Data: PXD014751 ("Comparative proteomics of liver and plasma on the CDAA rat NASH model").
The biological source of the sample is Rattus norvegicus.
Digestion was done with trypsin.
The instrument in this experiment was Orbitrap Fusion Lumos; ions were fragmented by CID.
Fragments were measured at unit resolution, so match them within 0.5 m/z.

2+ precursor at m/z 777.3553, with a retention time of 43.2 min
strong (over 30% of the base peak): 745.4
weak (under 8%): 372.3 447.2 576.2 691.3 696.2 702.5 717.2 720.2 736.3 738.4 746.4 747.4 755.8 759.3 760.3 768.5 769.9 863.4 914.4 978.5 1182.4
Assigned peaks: y4 (447.2), y5 (576.2), b6 (863.4), b7 (978.5), precursor-H2O++ (768.5)
Call: [+229.1629]-AASM[+15.9949]QEDEQSGR (confidence 90%)
Mods: a TMT 6/10/11-plex tag on the N-terminus and oxidation on M4
Formula: C57[13C]4H101N18[15N]O26S
Precursor error: -1.9 ppm
Matched intensity: 15%
Backbone bonds with an ion: 3 of 11
Organism: Rattus norvegicus
Precursor neutral mass: 1552.696 Da
Peptide ends: one end was not made by the enzyme
Residues whose order the peaks leave open: A1-E6, Q9-R12